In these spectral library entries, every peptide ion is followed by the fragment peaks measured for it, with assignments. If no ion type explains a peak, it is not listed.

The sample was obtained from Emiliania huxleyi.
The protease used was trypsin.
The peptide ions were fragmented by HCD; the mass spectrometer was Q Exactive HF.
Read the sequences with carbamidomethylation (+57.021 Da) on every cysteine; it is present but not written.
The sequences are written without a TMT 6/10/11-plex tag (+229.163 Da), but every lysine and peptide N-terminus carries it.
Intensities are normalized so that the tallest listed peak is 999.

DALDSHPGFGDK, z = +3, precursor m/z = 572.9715
(110.072,590) immonium H
(120.081,137) immonium F
(155.082,243) internal PG
(197.104,56) internal SH-CO
(225.098,78) internal SH
(230.170,999) intact tag
(246.156,31) y2++
(345.197,183) b1+
(359.250,33) y1-NH3+
(376.276,814) y1+
(388.240,53) a2+
(416.234,188) b2+
(425.237,62) y6++
(474.199,35) internal PGFGD
(491.303,102) y2+
(501.324,38) a3+
(529.319,105) b3+
(548.325,203) y3+
(644.346,517) b4+
(695.392,102) y4+
(703.384,39) a5+
(713.367,75) b5-H2O+
(731.378,168) b5+
(752.414,144) y5+
(849.467,96) y6+
How sure: very strong, 99%

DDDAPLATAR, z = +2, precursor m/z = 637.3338
(112.087,38) immonium R-NH3
(158.093,155) y1-NH3+
(175.119,381) y1+
(229.130,99) y2-NH3+
(230.171,999) intact tag
(246.156,430) y2+
(282.182,70) internal APL
(330.178,34) y3-NH3+
(345.198,115) b1+
(401.215,27) y4-NH3+
(418.241,26) y4+
(460.225,149) b2+
(575.252,402) b3+
(628.379,44) y6+
(646.289,266) b4+
(699.416,205) y7+
(743.343,26) b5+
(814.442,48) y8+
(856.426,73) b6+
(927.464,29) b7+
(929.471,37) y9+
How sure: very strong, 99%

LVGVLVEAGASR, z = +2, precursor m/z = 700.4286
(158.093,93) y1-NH3+
(175.119,163) y1+
(230.170,999) intact tag
(245.125,41) y2-NH3+
(315.260,201) a1+
(343.255,311) b1+
(414.328,36) a2+
(442.323,107) b2+
(461.247,149) y5+
(499.345,108) b3+
(570.418,37) a4+
(598.413,132) b4+
(711.497,106) b5+
(802.444,34) y8+
(810.566,27) b6+
(939.608,36) b7+
(958.533,76) y10+
(1057.599,78) y11+
How sure: very strong, 99%

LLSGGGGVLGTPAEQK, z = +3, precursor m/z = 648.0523
(230.170,999) intact tag
(298.140,40) internal PAE
(315.260,72) a1+
(343.255,139) b1+
(376.276,516) y1+
(401.237,89) y5++
(456.339,93) b2+
(487.308,76) y2-NH3+
(504.335,180) y2+
(543.372,35) b3+
(615.367,57) y3-H2O+
(633.377,137) y3+
(704.415,90) y4+
(714.436,53) b6+
(771.457,289) b7+
(801.467,110) y5+
(842.530,79) a8+
(870.525,181) b8+
How sure: very strong, 99%

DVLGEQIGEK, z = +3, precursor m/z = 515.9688
(101.072,124) immonium Q
(102.055,194) immonium E
(159.077,131) internal GE-CO
(171.113,31) internal LG
(187.072,442) internal GE
(230.171,821) intact tag
(240.098,119) internal EQ-H2O
(258.109,39) internal EQ
(297.120,54) internal GEQ-H2O
(315.130,29) internal GEQ
(345.197,492) b1+
(359.250,33) y1-NH3+
(376.276,744) y1+
(416.271,221) a2+
(444.266,647) b2+
(487.309,49) y2-H2O+
(505.319,195) y2+
(529.356,97) a3+
(544.329,47) y3-H2O+
(557.350,642) b3+
(562.340,999) y3+
(614.372,571) b4+
(675.424,116) y4+
(715.420,80) a5+
(743.414,180) b5+
(843.476,35) a6+
(871.473,163) b6+
How sure: very strong, 99%

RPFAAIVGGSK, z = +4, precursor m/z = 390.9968
(115.050,33) internal GG
(120.081,147) immonium F
(145.061,54) internal GS
(223.152,144) y2-H2O++
(230.170,805) intact tag
(232.158,89) y2++
(251.663,298) y3-H2O++
(280.174,61) y4-H2O++
(315.700,56) b3++
(351.218,204) b4++
(359.249,35) y1-NH3+
(376.276,710) y1+
(386.272,77) b1+
(386.737,999) b5++
(443.279,478) b6++
(445.297,48) y2-H2O+
(463.308,158) y2+
(492.813,47) b7++
(502.319,47) y3-H2O+
(520.329,69) y3+
(521.324,44) b8++
(559.340,160) y4-H2O+
(577.351,135) y4+
(613.365,48) b3-NH3+
(684.403,42) b4-NH3+
(701.428,64) b4+
(744.471,109) a5+
(755.441,39) b5-NH3+
(772.466,212) b5+
(857.556,58) a6+
(885.553,36) b6+
How sure: very strong, 99%